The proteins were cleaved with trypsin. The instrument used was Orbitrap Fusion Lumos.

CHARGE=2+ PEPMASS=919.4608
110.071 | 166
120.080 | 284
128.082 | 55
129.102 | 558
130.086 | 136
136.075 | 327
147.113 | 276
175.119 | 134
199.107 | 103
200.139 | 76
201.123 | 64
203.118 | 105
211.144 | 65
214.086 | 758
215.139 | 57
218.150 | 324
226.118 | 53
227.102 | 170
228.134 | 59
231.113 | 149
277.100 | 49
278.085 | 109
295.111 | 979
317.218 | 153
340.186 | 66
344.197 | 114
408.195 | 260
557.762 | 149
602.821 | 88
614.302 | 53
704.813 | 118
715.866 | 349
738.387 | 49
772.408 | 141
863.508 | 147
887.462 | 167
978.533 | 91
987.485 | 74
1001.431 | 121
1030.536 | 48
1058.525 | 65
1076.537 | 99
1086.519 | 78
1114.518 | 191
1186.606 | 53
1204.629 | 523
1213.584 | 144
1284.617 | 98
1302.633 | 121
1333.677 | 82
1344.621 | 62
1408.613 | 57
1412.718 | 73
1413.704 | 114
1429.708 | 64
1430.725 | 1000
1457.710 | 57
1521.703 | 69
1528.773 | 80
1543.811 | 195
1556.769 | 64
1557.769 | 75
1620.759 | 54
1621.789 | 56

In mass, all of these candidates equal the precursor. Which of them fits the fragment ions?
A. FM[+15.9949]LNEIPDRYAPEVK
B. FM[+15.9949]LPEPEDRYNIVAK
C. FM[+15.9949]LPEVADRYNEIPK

Option: B; peptide: FM[+15.9949]LPEPEDRYNIVAK. The b and y ion matches total 7 for A, 18 for B and 10 for C.

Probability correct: 99%
Peak annotations:
Imm-F	120.08
y(1)-H2O	129.10
y(1)-NH3	130.09
Imm-Y	136.08
y(1)	147.11
PE-CO internal	199.11
y(2)-H2O	200.14
y(2)-NH3	201.12
LP internal	211.14
y(2)	218.15
PE internal	227.10
NI internal	228.13
b(2)-CH4SO	231.11
b(2)-H2O	277.10
b(2)	295.11
y(3)	317.22
LPE internal	340.19
b(3)-CH4SO	344.20
b(3)	408.20
y(10)++	602.82
b(11)++	704.81
y(12)++	715.87
y(13)++	772.41
y(7)	863.51
precursor-CH4SO++	887.46
y(8)	978.53
y(10)	1204.63
y(11)	1333.68
b(11)-CH4SO	1344.62
b(11)	1408.61
y(12)-H2O	1412.72
y(12)-NH3	1413.70
y(12)	1430.73
b(12)-CH4SO	1457.71
b(12)	1521.70
y(13)	1543.81
b(13)-CH4SO	1556.77
b(13)-CH4SO 13C	1557.77
b(13)	1620.76